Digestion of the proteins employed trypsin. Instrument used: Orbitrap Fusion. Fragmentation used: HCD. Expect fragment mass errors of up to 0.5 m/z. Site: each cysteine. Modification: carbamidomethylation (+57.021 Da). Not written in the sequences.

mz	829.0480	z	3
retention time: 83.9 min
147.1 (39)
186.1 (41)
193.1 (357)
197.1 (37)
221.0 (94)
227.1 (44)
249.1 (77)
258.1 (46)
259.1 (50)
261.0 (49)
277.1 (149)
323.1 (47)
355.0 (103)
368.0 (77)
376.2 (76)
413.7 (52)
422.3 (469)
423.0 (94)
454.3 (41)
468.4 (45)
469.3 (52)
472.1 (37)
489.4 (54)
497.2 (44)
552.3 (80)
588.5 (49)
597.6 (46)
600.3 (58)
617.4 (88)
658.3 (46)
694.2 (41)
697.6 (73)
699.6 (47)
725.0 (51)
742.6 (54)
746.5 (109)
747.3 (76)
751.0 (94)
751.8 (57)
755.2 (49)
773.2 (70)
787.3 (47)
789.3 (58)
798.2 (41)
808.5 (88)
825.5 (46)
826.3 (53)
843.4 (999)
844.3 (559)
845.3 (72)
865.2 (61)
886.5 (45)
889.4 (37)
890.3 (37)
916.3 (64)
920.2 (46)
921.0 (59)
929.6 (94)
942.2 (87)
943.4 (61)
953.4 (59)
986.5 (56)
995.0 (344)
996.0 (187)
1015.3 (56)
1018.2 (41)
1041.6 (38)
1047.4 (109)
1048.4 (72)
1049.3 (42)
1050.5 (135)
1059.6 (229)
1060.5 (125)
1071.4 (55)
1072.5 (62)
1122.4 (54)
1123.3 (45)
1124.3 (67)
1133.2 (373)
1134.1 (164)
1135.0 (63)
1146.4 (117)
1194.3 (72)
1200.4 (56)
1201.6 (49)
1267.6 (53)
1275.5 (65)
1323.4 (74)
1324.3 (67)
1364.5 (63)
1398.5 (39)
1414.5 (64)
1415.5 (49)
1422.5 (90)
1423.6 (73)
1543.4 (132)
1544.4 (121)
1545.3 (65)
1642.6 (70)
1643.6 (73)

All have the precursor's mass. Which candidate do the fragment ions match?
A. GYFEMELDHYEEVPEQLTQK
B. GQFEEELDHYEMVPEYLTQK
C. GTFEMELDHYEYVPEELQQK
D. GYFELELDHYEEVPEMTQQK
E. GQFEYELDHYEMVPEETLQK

A
Matched b and y ions by option: 25 for A, 5 for B, 8 for C, 10 for D and 9 for E.

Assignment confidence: 0.99
Labelled peaks: y1 147.1; a2 193.1; b2 221.0; b3 368.0; y3 376.2; y7²⁺ 422.3; y4 489.4; b4 497.2; y5 617.4; y6 746.5; y12²⁺ 751.0; y13²⁺ 808.5; y7-H2O 825.5; y7-NH3 826.3; y7 843.4; y7 M+1 844.3; y15²⁺ 929.6; y8 942.2; y8 M+1 943.4; y16²⁺ 995.0; y17-H2O²⁺ 1050.5; y17²⁺ 1059.6; y9 1071.4; b9 1122.4; b9 M+1 1123.3; y18²⁺ 1133.2; y10 1200.4; y10 M+1 1201.6; b11 1414.5; b11 M+1 1415.5; b12 1543.4; b12 M+1 1544.4; b13 1642.6; b13 M+1 1643.6